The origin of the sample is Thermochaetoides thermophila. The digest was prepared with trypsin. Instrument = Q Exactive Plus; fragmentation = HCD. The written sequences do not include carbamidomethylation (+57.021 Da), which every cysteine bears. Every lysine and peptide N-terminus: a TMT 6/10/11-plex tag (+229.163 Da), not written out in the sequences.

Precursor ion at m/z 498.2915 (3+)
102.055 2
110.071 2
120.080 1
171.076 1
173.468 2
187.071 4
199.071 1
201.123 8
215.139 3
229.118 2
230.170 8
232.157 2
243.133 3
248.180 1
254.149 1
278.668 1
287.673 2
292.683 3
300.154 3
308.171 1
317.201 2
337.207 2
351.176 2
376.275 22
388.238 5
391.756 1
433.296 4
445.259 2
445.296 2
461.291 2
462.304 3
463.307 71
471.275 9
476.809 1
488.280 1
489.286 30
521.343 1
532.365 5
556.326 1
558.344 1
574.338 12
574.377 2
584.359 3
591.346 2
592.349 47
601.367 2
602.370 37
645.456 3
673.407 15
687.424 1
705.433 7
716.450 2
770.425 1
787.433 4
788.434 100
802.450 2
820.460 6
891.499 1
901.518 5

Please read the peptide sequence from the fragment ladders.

Precursor neutral mass is 1491.853 Da (m/z 498.2915, charge state 3+).

y series, read from the C-terminus, starting from water plus a proton (19.018):
y1 376.275: +357.257 = K(+229.16)
y2 463.307: +87.032 = S
y3 592.349: +129.042 = E
y4 705.433: +113.084 = L/I
y5 820.460: +115.027 = D
y6 891.499: +71.039 = A
How far from the last y ion to MH+? 601.36 = a stretch that the mass alone does not identify

b ladder (N-terminus first), start = proton (1.007):
b1 317.201: +316.194 = S with the terminal +229.16
b2 388.238: +71.037 = A
b3 489.286: +101.048 = T
b4 602.370: +113.084 = L/I
b5 673.407: +71.037 = A
b6 788.434: +115.027 = D
b7 901.518: +113.084 = L/I
What is left from the last b ion to MH+ less water: 573.33 = a stretch that the mass alone does not identify

The matched peptide is SATLADLESK, calculated mass 1491.855 Da. Note that the steps do not separate L from I.

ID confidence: firm, 99%
What each peak is:
102.055  immonium E
187.071  int. AD
201.123  int. DL-CO
215.139  int. TL
229.118  int. DL
230.170  whole tag
232.157  y2++
243.133  int. LE
287.673  y3-H2O++
300.154  int. LAD
317.201  b1+
376.275  y1+
388.238  b2+
445.296  y2-H2O+
461.291  a3+
463.307  y2+
471.275  b3-H2O+
489.286  b3+
574.338  y3-H2O+
574.377  a4+
584.359  b4-H2O+
592.349  y3+
602.370  b4+
673.407  b5+
687.424  y4-H2O+
705.433  y4+
770.425  b6-H2O+
788.434  b6+
802.450  y5-H2O+
820.460  y5+
891.499  y6+
901.518  b7+